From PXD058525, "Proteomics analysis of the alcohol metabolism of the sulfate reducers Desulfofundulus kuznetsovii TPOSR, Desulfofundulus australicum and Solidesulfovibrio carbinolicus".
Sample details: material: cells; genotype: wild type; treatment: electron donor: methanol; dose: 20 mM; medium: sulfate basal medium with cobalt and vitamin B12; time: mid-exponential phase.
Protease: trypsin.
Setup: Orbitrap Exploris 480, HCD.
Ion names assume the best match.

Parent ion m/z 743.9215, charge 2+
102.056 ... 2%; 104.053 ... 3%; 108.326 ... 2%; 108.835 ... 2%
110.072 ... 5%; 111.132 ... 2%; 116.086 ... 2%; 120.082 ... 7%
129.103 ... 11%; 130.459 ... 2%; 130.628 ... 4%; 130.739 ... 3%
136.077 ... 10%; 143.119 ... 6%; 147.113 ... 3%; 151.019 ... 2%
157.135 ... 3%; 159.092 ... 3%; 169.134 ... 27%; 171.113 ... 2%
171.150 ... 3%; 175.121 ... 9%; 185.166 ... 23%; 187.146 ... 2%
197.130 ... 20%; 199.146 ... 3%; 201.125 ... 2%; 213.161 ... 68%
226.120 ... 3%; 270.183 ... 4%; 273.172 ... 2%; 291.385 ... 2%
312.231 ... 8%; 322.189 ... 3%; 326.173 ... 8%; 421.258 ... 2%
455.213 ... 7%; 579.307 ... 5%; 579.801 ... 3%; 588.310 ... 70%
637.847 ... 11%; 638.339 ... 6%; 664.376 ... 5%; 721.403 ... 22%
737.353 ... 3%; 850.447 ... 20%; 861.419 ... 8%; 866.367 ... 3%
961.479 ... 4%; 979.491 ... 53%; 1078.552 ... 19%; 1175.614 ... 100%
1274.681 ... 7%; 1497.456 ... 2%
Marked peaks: 102.056 = immonium E; 120.082 = immonium F; 169.134 = int VP-CO; 171.150 = int VV-CO; 175.121 = y1; 185.166 = a2; 197.130 = int VP; 199.146 = int VV; 213.161 = b2; 312.231 = b3; 322.189 = y2; 326.173 = int PVE; 421.258 = y3; 455.213 = int PVEE; 579.307 = y11-H2O++; 579.801 = y11-NH3++; 588.310 = y11++; 637.847 = y12++; 664.376 = y6; 721.403 = y7; 850.447 = y8; 961.479 = y9-H2O; 979.491 = y9; 1078.552 = y10; 1175.614 = y11; 1274.681 = y12
Best candidate: VLVPVEEGGSVVFR
Posterior probability: 0.99
Modified residues: none
Elemental formula: C68H111N17O20
Backbone bonds with an ion: 10 of 13
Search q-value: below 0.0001
Protein: Hydrogenase (C3Y92_00580, A0A4P6HFE0)
Stretches of unproven order: V1-L2, G9-V11